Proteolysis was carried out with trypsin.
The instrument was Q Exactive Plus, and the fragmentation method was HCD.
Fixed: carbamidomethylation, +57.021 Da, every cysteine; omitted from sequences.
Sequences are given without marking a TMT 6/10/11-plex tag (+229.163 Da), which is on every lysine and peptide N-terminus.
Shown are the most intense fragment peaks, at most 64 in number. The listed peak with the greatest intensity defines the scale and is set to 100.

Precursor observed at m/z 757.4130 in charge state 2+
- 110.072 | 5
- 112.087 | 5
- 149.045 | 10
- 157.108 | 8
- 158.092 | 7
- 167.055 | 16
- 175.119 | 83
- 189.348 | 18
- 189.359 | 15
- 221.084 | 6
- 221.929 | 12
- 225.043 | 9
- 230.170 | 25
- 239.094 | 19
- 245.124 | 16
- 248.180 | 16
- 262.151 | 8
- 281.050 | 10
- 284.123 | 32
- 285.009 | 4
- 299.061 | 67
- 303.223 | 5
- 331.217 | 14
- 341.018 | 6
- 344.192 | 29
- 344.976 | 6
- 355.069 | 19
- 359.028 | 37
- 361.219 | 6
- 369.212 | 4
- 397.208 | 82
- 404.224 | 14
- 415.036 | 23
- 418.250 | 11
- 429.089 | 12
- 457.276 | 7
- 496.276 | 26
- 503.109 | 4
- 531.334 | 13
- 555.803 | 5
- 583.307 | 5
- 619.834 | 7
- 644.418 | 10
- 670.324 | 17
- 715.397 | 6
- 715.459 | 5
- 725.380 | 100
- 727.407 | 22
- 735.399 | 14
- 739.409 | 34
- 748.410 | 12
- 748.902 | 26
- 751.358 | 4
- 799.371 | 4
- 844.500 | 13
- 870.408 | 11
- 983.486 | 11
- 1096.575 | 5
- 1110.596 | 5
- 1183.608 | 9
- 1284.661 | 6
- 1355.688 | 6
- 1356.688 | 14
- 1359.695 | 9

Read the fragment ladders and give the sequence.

For precursor m/z 757.4130 and charge 2+: neutral mass 1512.811 Da.

y ladder from the C-terminus, baseline water + proton = 19.018:
y1 175.119: +156.101 = R
y3 404.224: +229.105 = possibly Q + T (order not shown)
y5 670.324: +266.100 = possibly E + H (order not shown)
y6 799.371: +129.047 = E
y7 870.408: +71.037 = A
y8 983.486: +113.078 = L/I
y9 1096.575: +113.089 = L/I
y10 1183.608: +87.033 = S
From the last y ion to the whole peptide (MH+): 330.21 = T with the terminal +229.16

Start at 1.007 (a proton) and follow the b series from the N-terminus:
b1 331.217: +330.210 = T with the terminal +229.16
b2 418.250: +87.033 = S
b3 531.334: +113.084 = L/I
b4 644.418: +113.084 = L/I
b5 715.459: +71.041 = A
b6 844.500: +129.041 = E
b8 1110.596: +266.096 = possibly E + H (order not shown)
Remaining mass between the last b ion and MH+ - H2O: 385.21 = an unresolved gap

Reading, N- to C-terminus: TSLLAE<266.096><229.105>R (unresolved stretches are given as masses). Mass does not tell L from I, so L stands for either.

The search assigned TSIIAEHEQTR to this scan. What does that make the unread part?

The gap of 266.096 is HE, calculated 266.102.
The gap of 229.105 is QT, calculated 229.106.
Its calculated mass is 1512.810 Da, and the precursor gives 1512.811.

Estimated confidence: 99%
Peak annotations:
110.07 → imm H
112.09 → imm R-NH3
157.11 → y1-H2O
158.09 → y1-NH3
175.12 → y1
230.17 → cleaved tag
303.22 → a1
331.22 → b1
404.22 → y3
418.25 → b2
531.33 → b3
555.80 → b8²⁺
583.31 → y10-H2O²⁺
619.83 → b9²⁺
644.42 → b4
670.32 → y5
715.46 → b5
748.41 → precursor-H2O²⁺
748.90 → precursor-NH3²⁺
799.37 → y6
844.50 → b6
870.41 → y7
983.49 → y8
1096.58 → y9
1110.60 → b8
1183.61 → y10